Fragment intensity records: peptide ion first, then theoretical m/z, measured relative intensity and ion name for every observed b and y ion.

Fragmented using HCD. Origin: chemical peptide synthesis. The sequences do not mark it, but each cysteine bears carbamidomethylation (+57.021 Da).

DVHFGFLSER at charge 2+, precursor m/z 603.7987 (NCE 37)
[175.119,24%] [y1]
[215.103,1%] [b2]
[304.162,2%] [y2]
[352.162,62%] [b3]
[352.164,62%] [b6^2]
[391.194,6%] [y3]
[496.751,27%] [y8^2]
[499.230,3%] [b4]
[504.278,8%] [y4]
[546.285,1%] [y9^2]
[556.251,2%] [b5]
[651.346,9%] [y5]
[703.320,2%] [b6]
[708.367,89%] [y6]
[816.404,1%] [b7]
[855.436,100%] [y7]
[992.495,10%] [y8]

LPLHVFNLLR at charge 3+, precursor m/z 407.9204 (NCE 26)
[175.119,11%] [y1]
[211.144,10%] [b2]
[288.203,10%] [y2]
[401.287,11%] [y3]
[449.767,51%] [y7^2]
[506.309,12%] [y8^2]
[515.330,14%] [y4]
[554.835,100%] [y9^2]
[662.398,11%] [y5]
[761.467,18%] [y6]
[898.526,10%] [y7]

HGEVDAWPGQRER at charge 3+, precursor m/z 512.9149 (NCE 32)
[175.119,8%] [y1]
[195.088,15%] [b2]
[230.635,1%] [y3^2]
[294.664,1%] [y4^2]
[304.162,1%] [y2]
[323.175,1%] [y5^2]
[324.130,6%] [b3]
[371.701,15%] [y6^2]
[398.175,1%] [b7^2]
[423.199,3%] [b4]
[464.741,4%] [y7^2]
[500.260,56%] [y8^2]
[538.226,14%] [b5]
[557.773,8%] [y9^2]
[588.321,1%] [y4]
[607.307,16%] [y10^2]
[609.263,13%] [b6]
[617.292,1%] [b11^2]
[645.343,2%] [y5]
[671.829,20%] [y11^2]
[681.813,2%] [b12^2]
[700.339,100%] [y12^2]
[742.395,10%] [y6]
[795.342,3%] [b7]
[928.475,1%] [y7]
[1114.539,1%] [y9]